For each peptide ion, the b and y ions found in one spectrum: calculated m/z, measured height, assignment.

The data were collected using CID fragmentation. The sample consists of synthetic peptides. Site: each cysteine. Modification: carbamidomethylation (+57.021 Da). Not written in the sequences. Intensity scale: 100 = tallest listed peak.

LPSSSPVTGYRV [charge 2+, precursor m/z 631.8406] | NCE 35
211.144 4 b2
274.187 7 y2
298.176 8 b3
347.698 3 y6++
385.208 7 b4
396.224 11 y7++
437.251 6 y3
439.740 5 y8++
472.240 14 b5
483.256 8 y9++
494.272 24 y4
526.772 12 y10++
569.293 10 b6
573.301 25 b11++
575.299 96 y11++
595.320 65 y5
668.361 9 b7
694.388 10 y6
769.409 13 b8
791.441 100 y7
826.430 18 b9
878.473 29 y8
965.505 18 y9
989.494 5 b10
1052.537 32 y10
1149.590 7 y11

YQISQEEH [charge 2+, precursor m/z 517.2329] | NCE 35
156.077 12 y1
285.119 4 y2
292.129 76 b2
371.672 2 y6++
405.213 27 b3
414.162 7 y3
435.701 9 y7++
492.245 7 b4
542.221 8 y4
620.304 2 b5
629.253 63 y5
742.337 100 y6
749.346 3 b6
870.395 2 y7
878.389 19 b7

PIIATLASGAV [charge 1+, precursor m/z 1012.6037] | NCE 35
324.228 2 b3
395.265 4 b4
496.313 3 b5
609.397 11 b6
618.346 4 y7
680.434 17 b7
689.383 2 y8
767.466 17 b8
802.467 2 y9
824.488 23 b9
895.525 100 b10

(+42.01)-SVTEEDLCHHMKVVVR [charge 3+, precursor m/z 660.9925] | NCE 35
229.118 1 b2
330.166 3 b3
366.233 2 y6++
373.256 2 y3
434.763 8 y7++
459.209 2 b4
472.324 6 y4
503.292 9 y8++
583.308 17 y9++
588.251 4 b5
600.419 5 y5
625.759 3 b10++
639.850 37 y10++
691.279 2 b11++
697.363 32 y11++
703.278 1 b6
731.460 6 y6
755.327 4 b12++
761.885 68 y12++
804.861 1 b13++
826.406 70 y13++
868.519 7 y7
876.930 100 y14++
903.929 5 b15++
926.464 5 y15++
1113.452 1 b9

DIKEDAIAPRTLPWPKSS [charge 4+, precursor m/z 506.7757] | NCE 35
209.618 5 y4++
229.118 3 b2
336.664 3 b6++
351.184 24 y6++
370.536 2 b10+++
390.221 5 y10+++
393.206 12 b7++
404.219 1 b11+++
413.900 9 y11+++
418.230 79 y4
428.724 25 b8++
441.914 8 b12+++
451.594 14 y12+++
458.250 1 y8++
474.265 10 b13+++
475.273 4 y13+++
486.256 2 b4
536.301 97 y9++
555.301 2 b10++
568.642 1 b15+++
584.827 44 y10++
599.328 14 y16+++
601.283 3 b5
604.309 5 y5
605.825 6 b11++
611.340 2 b16+++
620.346 44 y11++
637.023 2 y17+++
640.351 6 b17+++
662.367 100 b12++
672.320 28 b6
676.888 14 y12++
701.362 10 y6
710.893 17 b13++
712.406 3 y13++
785.404 14 b7
803.933 12 b14++
856.441 3 b8

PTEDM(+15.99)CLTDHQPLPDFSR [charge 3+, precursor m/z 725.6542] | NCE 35
311.153 2 y5++
328.150 2 b3
409.219 16 y3
443.177 9 b4
480.251 1 y8++
548.780 8 y9++
590.213 2 b5
606.294 2 y10++
608.734 9 b10++
621.299 28 y5
656.818 4 y11++
672.763 65 b11++
713.360 8 y12++
734.383 2 y6
750.243 1 b6
777.832 9 b13++
793.375 4 y13++
826.358 1 b14++
831.436 100 y7
863.327 3 b7
866.893 21 y14++
883.872 13 b15++
924.406 14 y15++
957.406 9 b16++
959.495 5 y8
964.375 2 b8
988.927 29 y16++
1039.451 18 y17++
1079.402 8 b9
1096.553 1 y9
1216.461 5 b10
1344.520 2 b11

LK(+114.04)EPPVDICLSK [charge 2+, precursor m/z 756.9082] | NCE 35
356.229 16 b2
447.240 1 b7++
485.272 59 b3
507.260 5 y4
514.776 2 y9++
582.325 2 b4
620.344 7 y5
700.366 9 y11++
735.371 7 y6
778.446 4 b6
893.473 3 b7
931.492 4 y8
1006.557 3 b8
1028.544 100 y9
1157.587 38 y10
1166.587 1 b9
1279.672 2 b10
1366.703 1 b11

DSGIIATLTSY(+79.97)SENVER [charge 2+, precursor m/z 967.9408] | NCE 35
304.162 7 y2
373.172 7 b4
403.230 6 y3
486.256 11 b5
517.273 14 y4
557.293 12 b6
582.732 1 y9++
639.274 2 y10++
646.315 12 y5
658.341 10 b7
689.798 3 y11++
725.317 3 y12++
733.348 45 y6
771.425 22 b8
781.859 19 y13++
838.401 3 y14++
866.911 2 y15++
872.472 17 b9
910.427 5 y16++
959.504 46 b10
976.377 21 y7
1063.409 54 y8
1164.457 100 y9
1202.534 11 b11
1277.541 31 y10
1289.566 4 b12
1378.589 36 y11
1418.609 6 b13
1449.626 32 y12
1532.652 6 b14
1562.710 11 y13
1631.720 10 b15
1760.763 4 b16

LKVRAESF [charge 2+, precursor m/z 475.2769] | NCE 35
166.086 10 y1
242.186 13 b2
253.118 18 y2
341.255 5 b3
349.221 7 b6++
392.737 30 b7++
418.735 34 y7++
453.198 4 y4
497.356 5 b4
568.393 3 b5
609.299 15 y5
697.436 29 b6
708.367 100 y6
784.468 8 b7
836.462 4 y7

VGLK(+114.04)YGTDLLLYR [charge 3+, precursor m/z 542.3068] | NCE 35
175.119 2 y1
226.137 3 y3++
270.181 3 b3
282.679 3 y4++
338.182 46 y2
339.221 11 y5++
396.734 3 y6++
417.229 4 b7++
447.258 3 y7++
451.266 100 y3
474.743 14 b8++
475.769 4 y8++
512.319 7 b4
531.285 45 b9++
557.301 5 y9++
564.350 67 y4
587.827 57 b10++
644.369 31 b11++
675.382 10 b5
677.434 11 y5
678.370 8 y10++
725.901 25 b12++
732.404 3 b6
734.912 6 y11++
763.422 7 y12++
792.461 8 y6
833.452 4 b7
948.479 4 b8
950.531 1 y8
1061.563 4 b9
1174.647 1 b10

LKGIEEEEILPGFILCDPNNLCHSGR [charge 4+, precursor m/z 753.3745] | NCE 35
521.277 3 b9++
527.746 4 y9++
541.334 1 b5
577.819 5 b10++
585.259 1 y10++
626.345 1 b11++
654.856 2 b12++
657.317 9 y17+++
665.275 11 y11++
721.817 13 y12++
728.390 4 b13++
729.346 1 y6
778.359 8 y13++
784.932 4 b14++
841.474 3 b15++
851.893 5 y14++
880.404 7 y15++
928.930 100 y16++
985.472 3 y17++
1027.529 1 b18++
1041.546 10 b9
1154.630 21 b10

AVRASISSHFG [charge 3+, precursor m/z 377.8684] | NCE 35
171.113 2 b2
199.629 8 b4++
223.108 2 y2
243.145 7 b5++
267.619 51 y5++
299.687 25 b6++
324.161 12 y6++
327.214 2 b3
343.203 12 b7++
360.167 8 y3
398.251 4 b4
447.199 24 y4
455.249 5 b9++
481.246 24 y9++
485.283 23 b5
528.783 1 b10++
530.780 5 y10++
534.231 100 y5
598.367 20 b6
647.315 4 y6

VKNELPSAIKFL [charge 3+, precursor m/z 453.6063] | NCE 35
228.171 6 b2
260.678 3 y4++
279.170 49 y2
292.674 35 b5++
296.197 3 y5++
339.713 3 y6++
341.200 15 b6++
342.214 2 b3
384.716 11 b7++
388.239 100 y7++
407.265 9 y3
420.235 13 b8++
444.781 14 y8++
471.256 11 b4
476.777 3 b9++
520.349 19 y4
540.824 2 b10++
566.324 12 y10++
584.340 80 b5
591.386 10 y5
614.358 19 b11++
630.372 4 y11++
678.419 11 y6
768.425 2 b7
775.471 17 y7